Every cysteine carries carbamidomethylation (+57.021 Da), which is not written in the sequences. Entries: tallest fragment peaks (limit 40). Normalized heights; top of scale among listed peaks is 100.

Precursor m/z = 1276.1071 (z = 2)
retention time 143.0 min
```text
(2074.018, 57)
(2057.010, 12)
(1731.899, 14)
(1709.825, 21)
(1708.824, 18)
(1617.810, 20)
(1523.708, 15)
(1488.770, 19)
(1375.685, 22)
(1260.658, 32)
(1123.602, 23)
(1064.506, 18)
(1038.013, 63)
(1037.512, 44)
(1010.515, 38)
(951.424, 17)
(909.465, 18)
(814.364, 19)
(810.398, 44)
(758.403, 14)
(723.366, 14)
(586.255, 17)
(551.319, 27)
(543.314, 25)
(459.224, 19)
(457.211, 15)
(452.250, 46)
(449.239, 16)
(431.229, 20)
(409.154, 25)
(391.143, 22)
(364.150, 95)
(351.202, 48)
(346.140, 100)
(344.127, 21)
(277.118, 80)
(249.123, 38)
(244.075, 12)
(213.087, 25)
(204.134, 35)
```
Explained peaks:
244.075	b2-H2O
391.143	b3-H2O
409.154	b3
543.314	y5
758.403	y7
1708.824	y15
1709.825	y15 iso1
Match: CTFIYGTPTMYVDMISQPDLAK
Probability correct: 60%
Likely interfering peptide: FESIPDMLELDHLTVSGDVTFGK/2 at m/z 1275.63, with y2 204.134, b2 277.118, y3 351.202, b3 364.150, y4 452.250, y5 551.319, y7 723.366, y8 810.398, y9 909.465, y10 1010.515, y11 1123.602, y12 1260.658, y13 1375.685, y14 1488.770, y15 1617.810, y19 2074.018

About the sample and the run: Sample species: Dicentrarchus labrax. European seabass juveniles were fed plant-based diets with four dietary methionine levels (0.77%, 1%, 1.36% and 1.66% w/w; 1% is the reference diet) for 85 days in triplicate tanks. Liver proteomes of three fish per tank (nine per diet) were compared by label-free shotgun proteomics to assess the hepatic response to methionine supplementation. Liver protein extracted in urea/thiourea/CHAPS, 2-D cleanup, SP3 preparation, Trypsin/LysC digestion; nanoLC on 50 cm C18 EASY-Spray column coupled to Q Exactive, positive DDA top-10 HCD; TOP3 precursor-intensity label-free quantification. Conditions of this sample: material: liver; time: 85 days of feeding. Peptides were generated by digestion with trypsin. Instrument used: Q Exactive.